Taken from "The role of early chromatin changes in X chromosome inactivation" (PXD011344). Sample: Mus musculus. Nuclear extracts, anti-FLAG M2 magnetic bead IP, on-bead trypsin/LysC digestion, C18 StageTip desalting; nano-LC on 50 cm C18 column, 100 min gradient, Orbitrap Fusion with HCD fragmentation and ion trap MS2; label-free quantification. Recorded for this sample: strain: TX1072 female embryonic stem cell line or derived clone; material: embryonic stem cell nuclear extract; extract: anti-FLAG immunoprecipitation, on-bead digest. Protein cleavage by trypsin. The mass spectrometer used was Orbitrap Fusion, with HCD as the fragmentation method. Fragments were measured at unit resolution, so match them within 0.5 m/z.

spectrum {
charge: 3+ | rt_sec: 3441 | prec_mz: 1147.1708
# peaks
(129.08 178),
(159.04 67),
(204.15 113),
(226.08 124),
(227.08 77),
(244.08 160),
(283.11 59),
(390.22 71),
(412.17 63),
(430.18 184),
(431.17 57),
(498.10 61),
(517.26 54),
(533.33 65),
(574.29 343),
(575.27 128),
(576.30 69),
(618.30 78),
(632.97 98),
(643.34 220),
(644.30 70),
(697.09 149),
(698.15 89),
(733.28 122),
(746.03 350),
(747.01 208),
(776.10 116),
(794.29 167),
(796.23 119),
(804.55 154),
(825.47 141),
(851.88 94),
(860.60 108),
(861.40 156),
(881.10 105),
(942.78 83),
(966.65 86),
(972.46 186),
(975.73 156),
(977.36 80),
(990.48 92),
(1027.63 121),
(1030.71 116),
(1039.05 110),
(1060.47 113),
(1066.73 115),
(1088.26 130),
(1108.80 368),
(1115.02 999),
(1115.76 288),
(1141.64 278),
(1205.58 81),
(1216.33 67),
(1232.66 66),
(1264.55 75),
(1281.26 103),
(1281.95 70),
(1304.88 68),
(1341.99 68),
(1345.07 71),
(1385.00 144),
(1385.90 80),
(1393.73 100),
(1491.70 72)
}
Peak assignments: 204.15 y2+ +GK; 390.22 y3+ +W; 574.29 y5+ +PS; 1264.55 y11+; 632.97 y11++; 1393.73 y12+ +E; 746.03 y13++ +P; 1108.80 y30+++; 244.08 b2+ +DK; 430.18 b3+ +W; 517.26 b4+ +S; 618.30 b5+ +T; 733.28 b6+ +D; 861.40 b7+ +Q; 990.48 b8+ +E; 804.55 b14++; 129.08 y1-H2O+; 643.34 y6-H3PO4+; 776.10 y15-H3PO4++; 1281.26 y24-H2O++; 1345.07 y25-H2O++; 226.08 b2-H2O+; 412.17 b3-H2O+; 972.46 b8-H2O+; 860.60 y16++ or y24+++; 1088.26 b20++ or b9-NH3+; 159.04 immonium W; 575.27 y5+ iso1; 644.30 y6-H3PO4+ iso1
Sequences that fit:
1) DKWSTDQEDGSDQDLAGTPELGPQKS[Phospho]PSWGK [very likely]
Mods: phosphorylation on S26
Precursor error: +0.5 ppm
Protein: Protein cordon-bleu (Cobl, Q5NBX1)
Residues the ladder does not order: D9-D14, L15-T18, L21-S26, P27-S28, G30-K31